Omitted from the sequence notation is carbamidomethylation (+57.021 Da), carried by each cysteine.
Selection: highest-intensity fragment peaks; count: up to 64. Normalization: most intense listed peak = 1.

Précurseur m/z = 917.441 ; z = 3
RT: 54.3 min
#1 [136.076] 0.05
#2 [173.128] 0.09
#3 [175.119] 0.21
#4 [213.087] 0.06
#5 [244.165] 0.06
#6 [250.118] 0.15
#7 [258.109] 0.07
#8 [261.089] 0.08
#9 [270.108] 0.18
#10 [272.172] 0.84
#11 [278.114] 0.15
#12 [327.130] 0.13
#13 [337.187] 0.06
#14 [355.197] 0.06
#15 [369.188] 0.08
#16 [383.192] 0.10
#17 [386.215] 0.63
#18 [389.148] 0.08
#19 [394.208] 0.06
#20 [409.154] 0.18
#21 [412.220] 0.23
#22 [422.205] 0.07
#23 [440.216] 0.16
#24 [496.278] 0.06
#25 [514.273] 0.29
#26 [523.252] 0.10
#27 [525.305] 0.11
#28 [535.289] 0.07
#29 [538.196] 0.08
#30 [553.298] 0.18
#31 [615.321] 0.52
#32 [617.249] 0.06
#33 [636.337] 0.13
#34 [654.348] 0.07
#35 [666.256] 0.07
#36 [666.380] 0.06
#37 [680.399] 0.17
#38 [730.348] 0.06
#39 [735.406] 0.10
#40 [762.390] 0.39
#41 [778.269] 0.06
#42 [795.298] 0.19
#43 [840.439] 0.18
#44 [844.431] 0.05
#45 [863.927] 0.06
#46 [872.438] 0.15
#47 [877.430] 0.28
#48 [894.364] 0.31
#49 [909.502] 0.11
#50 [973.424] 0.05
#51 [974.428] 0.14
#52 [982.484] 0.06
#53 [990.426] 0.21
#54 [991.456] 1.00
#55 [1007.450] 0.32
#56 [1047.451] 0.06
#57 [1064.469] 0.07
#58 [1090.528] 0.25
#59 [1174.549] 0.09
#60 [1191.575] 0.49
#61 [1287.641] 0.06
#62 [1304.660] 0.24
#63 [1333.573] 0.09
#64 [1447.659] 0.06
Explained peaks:
- y1+ +R, 175.119
- y2+ +P, 272.172
- y3+ +N, 386.215
- y4+ +Q, 514.273
- y5+ +T, 615.321
- y6+ +F, 762.390
- y8+ +ND, 991.456
- y9+ +V, 1090.528
- y10+ +T, 1191.575
- y11+ +I, 1304.660
- y16++, 872.438
- b2+ +NY, 278.114
- b3+ +M, 409.154
- b4+ +E, 538.196
- b5+ +Q, 666.256
- b6+ +E, 795.298
- b7+ +V, 894.364
- b8+ +I, 1007.450
- b9+ +G, 1064.469
- b12+ +PDG, 1333.573
- y3-NH3+, 369.188
- y8-NH3+, 974.428
- y10-NH3+, 1174.549
- y11-NH3+, 1287.641
- y16-NH3++, 863.927
- b2-NH3+, 261.089
- b6-NH3+, 778.269
- b8-NH3+, 990.426
- b9-NH3+, 1047.451
- a2+, 250.118
- int(PD), 213.087
- int(EQ), 258.109
- int(GPD), 270.108
- int(GPDG), 327.130
- int(IGPD), 383.192
- int(MEQ), 389.148
- int(PDGII), 496.278
- Y immonium, 136.076
Sequences that fit: {"NYMEQEVIGPDGIITVNDFTQNPR": "high"}
Modifications: none
Molecular formula: C119H184N32O41S
Share of listed intensity explained: 75%
Bond coverage: 19 of 23
From protein: Ropporin-1A (ROPN1, Q9HAT0)
Observed mass: 2749.301 Da
Order not fixed by the main ion series: N1-Y2, P10-G12, N17-D18

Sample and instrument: Source species: Homo sapiens. Dissociation method: HCD.